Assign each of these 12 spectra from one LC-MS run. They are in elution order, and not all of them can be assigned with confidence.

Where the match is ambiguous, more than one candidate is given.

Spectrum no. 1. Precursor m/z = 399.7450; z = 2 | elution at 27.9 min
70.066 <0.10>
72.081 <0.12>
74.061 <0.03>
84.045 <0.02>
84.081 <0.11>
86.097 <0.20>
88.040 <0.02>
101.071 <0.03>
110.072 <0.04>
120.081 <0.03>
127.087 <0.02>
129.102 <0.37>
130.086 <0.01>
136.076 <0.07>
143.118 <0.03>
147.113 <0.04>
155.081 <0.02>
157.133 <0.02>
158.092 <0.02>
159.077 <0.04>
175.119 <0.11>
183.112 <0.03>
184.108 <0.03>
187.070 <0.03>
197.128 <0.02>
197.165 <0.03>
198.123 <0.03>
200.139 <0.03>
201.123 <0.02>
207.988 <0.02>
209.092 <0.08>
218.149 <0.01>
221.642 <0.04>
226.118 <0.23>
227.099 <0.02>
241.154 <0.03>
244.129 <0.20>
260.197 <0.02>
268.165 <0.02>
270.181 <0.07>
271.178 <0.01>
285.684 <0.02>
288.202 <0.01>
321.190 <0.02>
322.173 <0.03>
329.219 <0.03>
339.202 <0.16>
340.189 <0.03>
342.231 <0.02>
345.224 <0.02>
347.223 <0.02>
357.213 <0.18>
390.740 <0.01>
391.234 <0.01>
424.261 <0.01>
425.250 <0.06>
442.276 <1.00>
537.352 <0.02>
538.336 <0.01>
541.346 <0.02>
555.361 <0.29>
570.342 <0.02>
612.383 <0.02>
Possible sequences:
- DKLPGIR [fairly confident, 95%]
Error: -0.6 ppm; Residues the ladder does not order: none
Annotation: 70.066 imm. P, 84.081 imm. K-NH3, 86.097 imm. L/I, 88.040 a1, 127.087 internal PG-CO, 155.081 internal PG, 158.092 y1-NH3, 175.119 y1, 221.642 y4(2+), 226.118 b2-H2O, 244.129 b2, 268.165 internal LPG, 271.178 y2-NH3, 288.202 y2, 329.219 a3, 339.202 b3-H2O, 340.189 b3-NH3, 342.231 y6(2+), 345.224 y3, 357.213 b3, 390.740 precursor-H2O(2+), 391.234 precursor-NH3(2+), 425.250 y4-NH3, 442.276 y4, 538.336 y5-NH3, 555.361 y5

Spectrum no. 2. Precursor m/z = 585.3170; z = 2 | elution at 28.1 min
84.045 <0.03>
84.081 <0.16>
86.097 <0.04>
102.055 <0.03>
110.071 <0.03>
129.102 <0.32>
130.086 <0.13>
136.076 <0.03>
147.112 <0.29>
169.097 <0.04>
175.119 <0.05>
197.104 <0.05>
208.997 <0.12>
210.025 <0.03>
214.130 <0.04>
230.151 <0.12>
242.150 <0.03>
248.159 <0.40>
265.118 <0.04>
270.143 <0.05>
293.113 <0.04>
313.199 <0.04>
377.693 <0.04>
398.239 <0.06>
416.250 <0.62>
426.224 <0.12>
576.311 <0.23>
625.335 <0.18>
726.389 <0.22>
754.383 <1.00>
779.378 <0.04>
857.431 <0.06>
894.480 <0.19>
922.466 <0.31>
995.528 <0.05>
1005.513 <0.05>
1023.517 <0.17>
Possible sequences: unassigned

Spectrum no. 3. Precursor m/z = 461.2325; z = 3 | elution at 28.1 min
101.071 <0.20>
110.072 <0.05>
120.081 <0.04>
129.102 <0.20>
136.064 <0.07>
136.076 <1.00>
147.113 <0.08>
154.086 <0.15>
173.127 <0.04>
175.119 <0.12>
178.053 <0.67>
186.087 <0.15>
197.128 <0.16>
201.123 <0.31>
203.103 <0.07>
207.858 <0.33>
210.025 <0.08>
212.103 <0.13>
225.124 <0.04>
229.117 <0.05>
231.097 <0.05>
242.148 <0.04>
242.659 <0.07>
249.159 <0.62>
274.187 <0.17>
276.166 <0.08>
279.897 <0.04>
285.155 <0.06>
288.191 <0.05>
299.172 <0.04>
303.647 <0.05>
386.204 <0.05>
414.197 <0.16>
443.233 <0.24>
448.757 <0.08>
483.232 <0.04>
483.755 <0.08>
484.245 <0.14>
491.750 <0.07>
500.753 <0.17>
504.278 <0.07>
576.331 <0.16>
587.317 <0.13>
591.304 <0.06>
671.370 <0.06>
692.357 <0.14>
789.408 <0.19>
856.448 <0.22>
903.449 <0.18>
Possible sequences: no peptide assigned

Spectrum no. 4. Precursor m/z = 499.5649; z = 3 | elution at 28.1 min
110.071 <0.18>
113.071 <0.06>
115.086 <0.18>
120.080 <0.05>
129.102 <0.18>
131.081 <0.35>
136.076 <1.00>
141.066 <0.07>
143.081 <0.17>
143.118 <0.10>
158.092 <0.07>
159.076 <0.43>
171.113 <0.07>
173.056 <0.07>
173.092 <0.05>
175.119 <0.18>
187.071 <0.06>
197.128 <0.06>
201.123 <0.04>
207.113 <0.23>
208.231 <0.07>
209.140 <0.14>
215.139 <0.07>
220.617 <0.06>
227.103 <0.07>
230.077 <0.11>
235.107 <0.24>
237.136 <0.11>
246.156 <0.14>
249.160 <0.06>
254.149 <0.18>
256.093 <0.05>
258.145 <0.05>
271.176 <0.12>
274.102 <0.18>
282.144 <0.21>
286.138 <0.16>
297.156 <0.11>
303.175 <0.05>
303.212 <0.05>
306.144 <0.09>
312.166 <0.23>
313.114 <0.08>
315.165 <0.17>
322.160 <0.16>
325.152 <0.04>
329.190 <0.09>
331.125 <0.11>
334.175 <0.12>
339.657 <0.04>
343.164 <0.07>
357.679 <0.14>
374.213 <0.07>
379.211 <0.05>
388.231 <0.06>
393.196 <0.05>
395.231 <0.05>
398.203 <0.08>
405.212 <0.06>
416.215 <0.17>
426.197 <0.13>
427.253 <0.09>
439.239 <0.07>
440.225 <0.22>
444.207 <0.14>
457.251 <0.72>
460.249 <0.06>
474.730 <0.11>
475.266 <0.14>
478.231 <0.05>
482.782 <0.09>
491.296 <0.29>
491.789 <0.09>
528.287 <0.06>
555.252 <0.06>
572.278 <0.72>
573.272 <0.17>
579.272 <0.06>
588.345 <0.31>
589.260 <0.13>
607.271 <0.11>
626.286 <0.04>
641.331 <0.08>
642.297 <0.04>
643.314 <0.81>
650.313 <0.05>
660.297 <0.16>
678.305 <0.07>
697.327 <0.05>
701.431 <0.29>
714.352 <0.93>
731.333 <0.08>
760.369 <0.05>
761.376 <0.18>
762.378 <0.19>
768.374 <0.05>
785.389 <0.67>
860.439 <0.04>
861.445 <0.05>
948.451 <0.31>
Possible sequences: unknown

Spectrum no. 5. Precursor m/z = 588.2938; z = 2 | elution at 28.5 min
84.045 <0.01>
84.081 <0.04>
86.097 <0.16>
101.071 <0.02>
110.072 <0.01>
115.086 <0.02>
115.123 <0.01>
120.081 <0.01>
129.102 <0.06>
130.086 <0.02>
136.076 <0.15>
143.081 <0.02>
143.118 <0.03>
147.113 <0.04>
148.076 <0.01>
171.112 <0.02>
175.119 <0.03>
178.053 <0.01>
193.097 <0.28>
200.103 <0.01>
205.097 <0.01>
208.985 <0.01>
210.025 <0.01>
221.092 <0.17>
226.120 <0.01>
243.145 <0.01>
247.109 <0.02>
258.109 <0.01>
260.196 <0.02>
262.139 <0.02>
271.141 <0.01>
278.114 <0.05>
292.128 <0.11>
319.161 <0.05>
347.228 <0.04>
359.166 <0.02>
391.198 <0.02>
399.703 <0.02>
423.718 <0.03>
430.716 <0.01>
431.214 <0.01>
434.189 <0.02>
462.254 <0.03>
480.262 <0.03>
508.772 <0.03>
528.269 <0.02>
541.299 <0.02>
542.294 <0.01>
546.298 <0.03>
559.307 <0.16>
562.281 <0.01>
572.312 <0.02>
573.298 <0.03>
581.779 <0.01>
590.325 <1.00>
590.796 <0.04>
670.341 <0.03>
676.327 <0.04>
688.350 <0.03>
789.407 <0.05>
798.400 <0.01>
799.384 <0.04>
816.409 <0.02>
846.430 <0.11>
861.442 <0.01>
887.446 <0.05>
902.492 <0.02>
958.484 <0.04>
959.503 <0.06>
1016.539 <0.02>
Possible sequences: no peptide assigned

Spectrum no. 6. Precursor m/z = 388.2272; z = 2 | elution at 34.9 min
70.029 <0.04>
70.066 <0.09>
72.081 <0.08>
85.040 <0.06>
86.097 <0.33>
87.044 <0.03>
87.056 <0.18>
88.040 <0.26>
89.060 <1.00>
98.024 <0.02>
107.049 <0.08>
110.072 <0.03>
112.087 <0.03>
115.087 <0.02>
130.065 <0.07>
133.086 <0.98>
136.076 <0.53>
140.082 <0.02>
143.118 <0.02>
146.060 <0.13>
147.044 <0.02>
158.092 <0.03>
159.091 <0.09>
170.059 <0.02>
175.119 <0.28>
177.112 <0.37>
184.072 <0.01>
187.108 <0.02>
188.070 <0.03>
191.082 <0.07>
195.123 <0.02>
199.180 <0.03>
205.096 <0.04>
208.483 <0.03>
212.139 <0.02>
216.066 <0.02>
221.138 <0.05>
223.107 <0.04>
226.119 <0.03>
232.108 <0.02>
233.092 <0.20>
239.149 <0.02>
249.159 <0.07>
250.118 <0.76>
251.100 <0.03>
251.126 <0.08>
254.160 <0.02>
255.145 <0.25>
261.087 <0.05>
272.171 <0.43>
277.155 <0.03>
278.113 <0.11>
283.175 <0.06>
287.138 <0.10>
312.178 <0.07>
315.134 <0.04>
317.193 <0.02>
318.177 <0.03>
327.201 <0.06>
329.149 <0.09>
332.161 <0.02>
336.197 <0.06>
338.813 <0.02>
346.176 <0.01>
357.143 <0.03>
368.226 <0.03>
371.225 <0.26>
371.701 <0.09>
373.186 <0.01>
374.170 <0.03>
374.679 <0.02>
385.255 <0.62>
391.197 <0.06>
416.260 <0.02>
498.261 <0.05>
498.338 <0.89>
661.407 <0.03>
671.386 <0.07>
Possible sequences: no confident match

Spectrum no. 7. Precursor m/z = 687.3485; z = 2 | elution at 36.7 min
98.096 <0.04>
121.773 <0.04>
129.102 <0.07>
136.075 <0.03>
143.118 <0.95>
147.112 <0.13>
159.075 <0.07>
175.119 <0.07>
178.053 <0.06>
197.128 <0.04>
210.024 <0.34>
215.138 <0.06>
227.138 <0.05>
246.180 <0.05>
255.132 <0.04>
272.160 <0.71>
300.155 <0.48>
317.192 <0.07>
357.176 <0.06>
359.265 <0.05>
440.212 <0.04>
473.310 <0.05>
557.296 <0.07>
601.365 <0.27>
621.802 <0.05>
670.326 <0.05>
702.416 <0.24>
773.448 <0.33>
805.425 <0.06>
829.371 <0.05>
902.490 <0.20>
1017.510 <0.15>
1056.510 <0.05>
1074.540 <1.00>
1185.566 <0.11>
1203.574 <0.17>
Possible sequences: no confident match

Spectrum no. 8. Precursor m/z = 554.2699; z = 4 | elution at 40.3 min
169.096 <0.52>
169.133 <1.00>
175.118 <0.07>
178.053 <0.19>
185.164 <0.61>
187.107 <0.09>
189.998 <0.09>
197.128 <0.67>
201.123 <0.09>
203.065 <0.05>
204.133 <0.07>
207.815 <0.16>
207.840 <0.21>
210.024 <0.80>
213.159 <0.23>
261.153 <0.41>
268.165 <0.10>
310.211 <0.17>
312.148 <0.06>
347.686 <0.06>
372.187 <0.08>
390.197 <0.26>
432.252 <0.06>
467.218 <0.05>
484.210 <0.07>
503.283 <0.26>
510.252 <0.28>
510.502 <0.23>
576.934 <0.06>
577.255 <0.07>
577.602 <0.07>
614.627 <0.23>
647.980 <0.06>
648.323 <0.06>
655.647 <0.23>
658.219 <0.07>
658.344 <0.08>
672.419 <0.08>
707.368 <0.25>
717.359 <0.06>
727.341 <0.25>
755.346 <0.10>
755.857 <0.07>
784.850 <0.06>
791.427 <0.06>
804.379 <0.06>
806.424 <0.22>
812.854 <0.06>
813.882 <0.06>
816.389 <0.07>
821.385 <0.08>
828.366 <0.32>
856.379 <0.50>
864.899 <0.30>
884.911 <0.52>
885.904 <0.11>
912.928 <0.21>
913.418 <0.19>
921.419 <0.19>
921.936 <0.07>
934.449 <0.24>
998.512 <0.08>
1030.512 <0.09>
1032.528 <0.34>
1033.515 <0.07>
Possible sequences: no confident match

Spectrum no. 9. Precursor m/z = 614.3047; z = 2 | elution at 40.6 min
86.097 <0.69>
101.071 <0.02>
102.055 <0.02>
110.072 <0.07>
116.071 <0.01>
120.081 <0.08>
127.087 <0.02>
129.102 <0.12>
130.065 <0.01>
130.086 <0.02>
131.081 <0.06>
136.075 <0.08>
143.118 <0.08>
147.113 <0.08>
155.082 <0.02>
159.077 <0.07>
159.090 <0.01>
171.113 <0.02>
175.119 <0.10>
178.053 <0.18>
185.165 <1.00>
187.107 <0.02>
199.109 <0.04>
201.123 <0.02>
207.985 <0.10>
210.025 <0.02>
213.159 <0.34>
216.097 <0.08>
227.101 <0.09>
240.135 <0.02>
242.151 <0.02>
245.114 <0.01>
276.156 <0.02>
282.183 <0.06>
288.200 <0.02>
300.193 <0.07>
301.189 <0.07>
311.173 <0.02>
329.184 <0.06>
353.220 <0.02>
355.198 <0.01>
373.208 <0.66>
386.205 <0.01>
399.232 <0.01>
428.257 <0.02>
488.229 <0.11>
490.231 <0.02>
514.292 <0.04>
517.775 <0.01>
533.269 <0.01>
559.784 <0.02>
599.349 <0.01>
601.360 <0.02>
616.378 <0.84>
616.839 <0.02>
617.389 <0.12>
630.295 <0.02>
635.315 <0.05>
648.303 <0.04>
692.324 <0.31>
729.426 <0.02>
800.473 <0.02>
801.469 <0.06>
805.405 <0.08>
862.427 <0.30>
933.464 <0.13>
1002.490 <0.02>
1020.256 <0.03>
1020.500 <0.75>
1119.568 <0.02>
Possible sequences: unassigned

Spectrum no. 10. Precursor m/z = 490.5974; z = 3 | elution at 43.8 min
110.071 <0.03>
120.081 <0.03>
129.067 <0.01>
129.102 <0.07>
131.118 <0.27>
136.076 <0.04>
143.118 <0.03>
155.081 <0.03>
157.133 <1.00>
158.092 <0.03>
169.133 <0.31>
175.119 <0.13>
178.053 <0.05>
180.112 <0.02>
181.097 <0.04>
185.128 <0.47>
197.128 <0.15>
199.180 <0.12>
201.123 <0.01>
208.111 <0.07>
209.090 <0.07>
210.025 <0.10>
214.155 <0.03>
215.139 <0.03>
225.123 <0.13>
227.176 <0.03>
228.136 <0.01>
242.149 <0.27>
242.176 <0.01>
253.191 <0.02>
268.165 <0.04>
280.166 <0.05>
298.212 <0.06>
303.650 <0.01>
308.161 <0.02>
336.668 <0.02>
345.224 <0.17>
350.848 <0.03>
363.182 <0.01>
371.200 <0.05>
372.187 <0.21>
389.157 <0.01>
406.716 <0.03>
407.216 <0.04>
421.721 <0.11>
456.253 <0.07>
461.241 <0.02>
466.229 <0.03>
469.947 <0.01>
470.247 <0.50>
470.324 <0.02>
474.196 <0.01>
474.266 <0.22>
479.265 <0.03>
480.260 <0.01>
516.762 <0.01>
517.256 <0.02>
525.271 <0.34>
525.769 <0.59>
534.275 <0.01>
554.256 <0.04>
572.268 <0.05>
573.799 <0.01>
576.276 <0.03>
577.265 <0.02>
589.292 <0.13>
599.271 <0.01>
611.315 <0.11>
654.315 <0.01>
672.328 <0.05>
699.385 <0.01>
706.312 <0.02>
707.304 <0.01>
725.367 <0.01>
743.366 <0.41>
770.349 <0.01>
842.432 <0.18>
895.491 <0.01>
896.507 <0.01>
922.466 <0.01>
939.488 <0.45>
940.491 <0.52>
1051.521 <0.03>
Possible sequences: unassigned

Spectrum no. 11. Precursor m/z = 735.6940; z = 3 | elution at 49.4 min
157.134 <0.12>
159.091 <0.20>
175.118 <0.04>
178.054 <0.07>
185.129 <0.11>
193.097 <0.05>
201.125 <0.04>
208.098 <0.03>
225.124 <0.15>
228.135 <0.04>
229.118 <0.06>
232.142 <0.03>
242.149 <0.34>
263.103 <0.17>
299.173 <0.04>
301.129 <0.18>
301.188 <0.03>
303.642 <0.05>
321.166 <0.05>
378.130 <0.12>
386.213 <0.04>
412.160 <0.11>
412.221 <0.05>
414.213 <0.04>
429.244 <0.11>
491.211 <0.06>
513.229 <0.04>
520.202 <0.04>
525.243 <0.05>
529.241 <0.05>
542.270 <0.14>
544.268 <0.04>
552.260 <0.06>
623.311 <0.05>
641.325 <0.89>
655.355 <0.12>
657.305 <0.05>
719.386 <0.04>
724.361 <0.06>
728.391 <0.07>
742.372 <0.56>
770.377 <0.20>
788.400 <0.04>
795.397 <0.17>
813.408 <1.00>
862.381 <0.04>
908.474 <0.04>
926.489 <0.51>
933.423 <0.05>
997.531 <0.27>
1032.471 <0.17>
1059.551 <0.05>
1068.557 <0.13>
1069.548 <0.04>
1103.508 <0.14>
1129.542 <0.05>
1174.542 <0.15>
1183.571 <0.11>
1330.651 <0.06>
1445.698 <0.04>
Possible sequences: unknown

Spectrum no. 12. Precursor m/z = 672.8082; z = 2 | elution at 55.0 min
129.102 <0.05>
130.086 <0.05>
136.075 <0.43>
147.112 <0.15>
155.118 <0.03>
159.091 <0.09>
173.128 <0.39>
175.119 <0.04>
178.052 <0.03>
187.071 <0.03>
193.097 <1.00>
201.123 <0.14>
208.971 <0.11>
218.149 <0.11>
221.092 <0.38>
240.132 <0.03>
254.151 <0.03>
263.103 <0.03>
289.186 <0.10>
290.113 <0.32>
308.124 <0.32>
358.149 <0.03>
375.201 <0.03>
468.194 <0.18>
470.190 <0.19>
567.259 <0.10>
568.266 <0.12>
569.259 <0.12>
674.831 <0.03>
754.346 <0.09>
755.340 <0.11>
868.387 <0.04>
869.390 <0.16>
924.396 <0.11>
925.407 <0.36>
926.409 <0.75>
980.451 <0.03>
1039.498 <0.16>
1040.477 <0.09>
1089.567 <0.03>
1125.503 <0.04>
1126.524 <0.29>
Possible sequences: unknown

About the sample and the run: The sample was sourced from Amycolatopsis mediterranei S699. Proteins were digested with trypsin. Instrument = Q Exactive.